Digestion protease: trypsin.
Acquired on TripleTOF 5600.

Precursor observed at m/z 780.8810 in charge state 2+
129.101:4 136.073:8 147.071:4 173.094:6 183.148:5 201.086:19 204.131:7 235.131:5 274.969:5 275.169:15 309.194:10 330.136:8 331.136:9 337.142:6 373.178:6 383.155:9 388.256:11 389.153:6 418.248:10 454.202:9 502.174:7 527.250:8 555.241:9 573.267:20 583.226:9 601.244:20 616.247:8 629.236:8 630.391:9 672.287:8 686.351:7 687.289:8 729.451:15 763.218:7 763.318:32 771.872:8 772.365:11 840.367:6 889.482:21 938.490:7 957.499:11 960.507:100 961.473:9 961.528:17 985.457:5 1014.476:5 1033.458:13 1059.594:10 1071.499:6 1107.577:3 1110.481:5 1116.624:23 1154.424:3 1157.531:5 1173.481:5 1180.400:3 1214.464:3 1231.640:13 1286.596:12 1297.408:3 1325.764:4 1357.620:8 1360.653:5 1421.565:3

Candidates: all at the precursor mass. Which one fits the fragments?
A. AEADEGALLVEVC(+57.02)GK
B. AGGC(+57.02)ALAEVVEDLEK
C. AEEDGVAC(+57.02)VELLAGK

C, i.e. AEEDGVAC(+57.02)VELLAGK.

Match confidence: near certain
Annotated peaks:
  129.101 y1-H2O
  173.094 a2
  201.086 b2
  204.131 y2
  275.169 y3
  330.136 b3
  388.256 y4
  502.174 b5
  583.226 b6-H2O
  601.244 b6
  630.391 y6
  672.287 b7
  729.451 y7
  771.872 prec-H2O(2+)
  772.365 prec-NH3(2+)
  889.482 y8
  960.507 y9
  1059.594 y10
  1116.624 y11
  1231.640 y12
  1286.596 b12
  1357.620 b13
  1360.653 y13